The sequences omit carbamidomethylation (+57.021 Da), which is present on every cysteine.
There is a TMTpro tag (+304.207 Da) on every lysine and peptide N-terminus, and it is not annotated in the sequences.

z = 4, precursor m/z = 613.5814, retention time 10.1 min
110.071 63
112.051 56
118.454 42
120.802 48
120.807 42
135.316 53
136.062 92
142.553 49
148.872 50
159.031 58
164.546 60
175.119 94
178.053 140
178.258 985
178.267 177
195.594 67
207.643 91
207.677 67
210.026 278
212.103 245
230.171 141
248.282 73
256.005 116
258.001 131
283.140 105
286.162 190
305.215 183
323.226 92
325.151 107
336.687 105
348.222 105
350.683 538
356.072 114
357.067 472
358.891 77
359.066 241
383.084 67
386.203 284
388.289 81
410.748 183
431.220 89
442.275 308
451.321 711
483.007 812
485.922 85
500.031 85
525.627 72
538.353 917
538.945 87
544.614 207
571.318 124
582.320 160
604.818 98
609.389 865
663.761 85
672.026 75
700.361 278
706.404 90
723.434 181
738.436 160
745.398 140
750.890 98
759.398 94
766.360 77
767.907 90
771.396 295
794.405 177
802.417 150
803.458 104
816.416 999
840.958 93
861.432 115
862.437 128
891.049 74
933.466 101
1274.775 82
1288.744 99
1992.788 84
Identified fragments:
* 110.071 = Imm-H
* 212.103 = int. NP
* 283.140 = int. PNA
* 286.162 = b2(2+)
* 305.215 = cleaved tag
* 350.683 = b3(2+)
* 386.203 = b4(2+)
* 410.748 = y5(2+)
* 442.275 = b1
* 451.321 = y1
* 538.353 = y2
* 544.614 = b12(3+)
* 571.318 = b2
* 609.389 = y3
* 700.361 = b3
* 706.404 = y4-NH3
* 723.434 = y4
* 759.398 = b11(2+)
* 771.396 = b4
* 803.458 = y5-NH3
* 816.416 = b12(2+)
* 840.958 = y13(2+)
Possible peptides:
  HEEAPGHRPTTNPNASK [almost certain]
Molecular formula: C92[13C]14H169N29[15N]4O33
Precursor mass error: +2.2 ppm
Explained intensity: 48%
Cleavages seen: 10 of 16
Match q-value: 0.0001
Protein match: Cysteine and glycine-rich protein 1 (Csrp1, P97315)
Protein's organism: Mus musculus
Measured neutral mass: 2450.296 Da

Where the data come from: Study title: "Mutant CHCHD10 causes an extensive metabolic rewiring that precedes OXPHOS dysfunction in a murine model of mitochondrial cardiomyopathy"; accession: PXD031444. The sample derives from Mus musculus. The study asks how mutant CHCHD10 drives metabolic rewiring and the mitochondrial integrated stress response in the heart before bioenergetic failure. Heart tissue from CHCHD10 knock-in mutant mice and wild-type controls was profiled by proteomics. The sample: material: heart. Protease used: trypsin. Peptides were fragmented with HCD and the spectra were recorded on Orbitrap Fusion Lumos.